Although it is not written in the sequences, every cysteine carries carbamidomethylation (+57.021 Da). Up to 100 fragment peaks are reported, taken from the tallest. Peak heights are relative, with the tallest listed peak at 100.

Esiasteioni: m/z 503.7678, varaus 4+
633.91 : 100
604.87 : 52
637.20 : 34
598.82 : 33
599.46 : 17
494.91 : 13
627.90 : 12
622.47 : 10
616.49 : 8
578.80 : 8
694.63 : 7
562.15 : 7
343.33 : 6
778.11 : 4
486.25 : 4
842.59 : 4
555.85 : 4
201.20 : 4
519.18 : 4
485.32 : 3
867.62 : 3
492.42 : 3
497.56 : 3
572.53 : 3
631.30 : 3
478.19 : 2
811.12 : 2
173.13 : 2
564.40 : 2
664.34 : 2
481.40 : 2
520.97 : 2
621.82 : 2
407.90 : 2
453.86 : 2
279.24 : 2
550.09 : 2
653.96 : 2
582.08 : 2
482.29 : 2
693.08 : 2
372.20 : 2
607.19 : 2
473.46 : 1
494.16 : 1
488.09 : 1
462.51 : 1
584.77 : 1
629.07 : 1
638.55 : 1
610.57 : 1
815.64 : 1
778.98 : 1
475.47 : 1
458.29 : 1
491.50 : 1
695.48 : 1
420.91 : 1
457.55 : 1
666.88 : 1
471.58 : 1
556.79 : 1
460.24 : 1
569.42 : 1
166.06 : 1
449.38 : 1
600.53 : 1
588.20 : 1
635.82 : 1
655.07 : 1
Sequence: LSQEGLEKSPEEIRHLF
Conf.: 0.99
PTMs: none; Calculated monoisotopic mass: 2011.0375 Da; Bond coverage: 8 of 16; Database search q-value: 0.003; Protein: 3-mercaptopyruvate sulfurtransferase (MPST, P25325); Location: 217-233
Fragment ions: 633.91: y16^3, 604.87: y15^3, 598.82: y15-H2O^3, 627.90: y16-H2O^3 or y10^2, 616.49: b16^3, 562.15: y14^3, 343.33: y5^2, 778.11: y13^2, 842.59: y14^2, 201.20: b2, 519.18: y13^3, 572.53: y4, 173.13: a2, 564.40: y9^2, 664.34: b12^2

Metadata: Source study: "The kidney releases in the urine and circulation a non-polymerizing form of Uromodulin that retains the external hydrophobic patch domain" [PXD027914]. Source organism: Homo sapiens. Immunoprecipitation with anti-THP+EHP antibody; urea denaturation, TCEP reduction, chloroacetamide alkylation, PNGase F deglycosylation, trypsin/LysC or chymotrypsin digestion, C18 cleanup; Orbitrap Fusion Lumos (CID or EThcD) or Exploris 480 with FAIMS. Experimental condition: method: Orbitrap Fusion Lumos, chymotrypsin digest, CID. The enzyme used for digestion was chymotrypsin. Method used for fragmentation: CID. Expect fragment mass errors of up to 0.5 m/z.